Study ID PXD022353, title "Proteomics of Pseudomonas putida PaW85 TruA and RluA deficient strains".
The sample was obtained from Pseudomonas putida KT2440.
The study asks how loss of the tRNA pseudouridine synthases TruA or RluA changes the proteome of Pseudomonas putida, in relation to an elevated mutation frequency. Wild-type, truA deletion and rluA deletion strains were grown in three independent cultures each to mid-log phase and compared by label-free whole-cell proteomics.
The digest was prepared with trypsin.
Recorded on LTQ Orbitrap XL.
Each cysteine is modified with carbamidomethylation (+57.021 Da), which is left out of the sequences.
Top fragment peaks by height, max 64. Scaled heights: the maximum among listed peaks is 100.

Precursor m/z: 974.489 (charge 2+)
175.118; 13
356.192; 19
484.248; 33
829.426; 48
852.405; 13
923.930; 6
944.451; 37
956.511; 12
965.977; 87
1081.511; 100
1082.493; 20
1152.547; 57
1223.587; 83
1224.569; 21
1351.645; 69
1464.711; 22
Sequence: LNQQLQAAHDAQQQAQR
Posterior probability: 99%
Formula: C79H130N30O28
Share of listed intensity explained: 87%
Cleavages seen: 9 of 16
Protein: Nuclease SbcCD subunit C (sbcC, Q88LB1)
Position in protein: 734-750
Neutral mass: 1946.963 Da
Order not fixed by the main ion series: L1-Q3, A11-Q16
Identified fragments:
175.118; 13 [y1]
356.192; 19 [b3]
484.248; 33 [b4]
829.426; 48 [y7]
852.405; 13 [y15-NH3²⁺]
923.930; 6 [?]
944.451; 37 [y8]
956.511; 12 [?]
965.977; 87 [p-NH3²⁺]
1081.511; 100 [y9]
1082.493; 20 [?]
1152.547; 57 [y10]
1223.587; 83 [y11]
1224.569; 21 [?]
1351.645; 69 [y12]
1464.711; 22 [?]